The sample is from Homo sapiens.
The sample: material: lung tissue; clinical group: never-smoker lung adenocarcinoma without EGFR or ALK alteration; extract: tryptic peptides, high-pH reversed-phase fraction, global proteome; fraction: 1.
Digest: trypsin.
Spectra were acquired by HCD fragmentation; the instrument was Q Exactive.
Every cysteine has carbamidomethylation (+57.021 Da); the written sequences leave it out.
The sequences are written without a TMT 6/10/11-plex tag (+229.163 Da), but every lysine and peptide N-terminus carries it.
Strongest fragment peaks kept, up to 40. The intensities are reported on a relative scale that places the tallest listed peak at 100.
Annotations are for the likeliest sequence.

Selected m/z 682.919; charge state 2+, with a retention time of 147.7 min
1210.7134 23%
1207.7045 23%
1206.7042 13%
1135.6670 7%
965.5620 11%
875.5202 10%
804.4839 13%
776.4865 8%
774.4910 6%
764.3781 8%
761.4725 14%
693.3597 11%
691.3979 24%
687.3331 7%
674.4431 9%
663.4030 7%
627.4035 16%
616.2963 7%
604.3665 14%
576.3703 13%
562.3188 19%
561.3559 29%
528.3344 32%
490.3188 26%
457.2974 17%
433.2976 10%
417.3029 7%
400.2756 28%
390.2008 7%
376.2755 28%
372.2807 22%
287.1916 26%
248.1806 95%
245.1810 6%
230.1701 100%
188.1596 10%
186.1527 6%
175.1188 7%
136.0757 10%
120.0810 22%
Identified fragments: 120.0810: Imm-F; 230.1701: whole tag; 287.1916: b1; 372.2807: a2; 376.2755: y1; 400.2756: b2; 433.2976: y2; 457.2974: b3; 490.3188: y3; 561.3559: y4; 576.3703: a4; 604.3665: b4; 663.4030: a5; 674.4431: y5; 691.3979: b5; 761.4725: y6; 776.4865: a6; 804.4839: b6; 875.5202: b7; 965.5620: y8
Peptide matches:
#1 GLGFSIAGGK - very strong
Monoisotopic mass: 1363.8229 Da
Cleavages seen: 9 of 9
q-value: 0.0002
Source protein: Protein scribble homolog (SCRIB, Q14160)
Location: 871-880
Species: Homo sapiens
Measured neutral mass: 1363.823 Da